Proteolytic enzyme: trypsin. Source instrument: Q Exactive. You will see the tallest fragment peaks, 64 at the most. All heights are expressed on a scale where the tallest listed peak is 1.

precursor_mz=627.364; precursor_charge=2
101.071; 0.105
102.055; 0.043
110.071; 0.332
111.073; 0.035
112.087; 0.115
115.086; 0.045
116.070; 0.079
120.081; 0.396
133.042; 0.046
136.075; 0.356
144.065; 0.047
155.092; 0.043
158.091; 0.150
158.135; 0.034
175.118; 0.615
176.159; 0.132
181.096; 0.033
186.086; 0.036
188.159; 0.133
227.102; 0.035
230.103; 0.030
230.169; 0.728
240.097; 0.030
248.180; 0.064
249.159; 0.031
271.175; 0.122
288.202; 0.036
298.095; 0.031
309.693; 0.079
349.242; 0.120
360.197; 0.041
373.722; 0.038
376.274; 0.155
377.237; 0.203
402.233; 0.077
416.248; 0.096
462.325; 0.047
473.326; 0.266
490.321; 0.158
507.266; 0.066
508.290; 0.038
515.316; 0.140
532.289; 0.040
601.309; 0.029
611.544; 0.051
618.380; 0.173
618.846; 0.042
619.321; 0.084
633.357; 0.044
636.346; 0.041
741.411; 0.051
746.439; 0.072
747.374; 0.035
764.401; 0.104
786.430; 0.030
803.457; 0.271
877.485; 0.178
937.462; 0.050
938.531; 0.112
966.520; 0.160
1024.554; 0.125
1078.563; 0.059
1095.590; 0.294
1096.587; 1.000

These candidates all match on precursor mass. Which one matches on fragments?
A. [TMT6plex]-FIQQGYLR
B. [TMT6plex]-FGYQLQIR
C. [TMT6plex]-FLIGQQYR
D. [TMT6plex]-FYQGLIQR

Option A, [TMT6plex]-FIQQGYLR. Count of matched b and y ions: 12 for A, 5 for B, 5 for C and 3 for D.

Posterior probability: 99%
Identified fragments: 175.118 [y1] | 288.202 [y2] | 508.290 [y4] | 636.346 [y5] | 764.401 [y6] | 877.485 [y7] | 377.237 [b1] | 490.321 [b2] | 618.380 [b3] | 746.439 [b4] | 803.457 [b5] | 966.520 [b6] | 158.091 [y1-NH3] | 271.175 [y2-NH3] | 619.321 [y5-NH3] | 747.374 [y6-NH3] | 786.430 [b5-NH3] | 349.242 [a1] | 462.325 [a2] | 938.531 [a6] | 618.846 [p-NH3²⁺] | 186.086 [int. QG] | 101.071 [imm(Q)] | 112.087 [imm(R-NH3)] | 120.081 [imm(F)] | 136.075 [imm(Y)] | 230.169 [tag ion]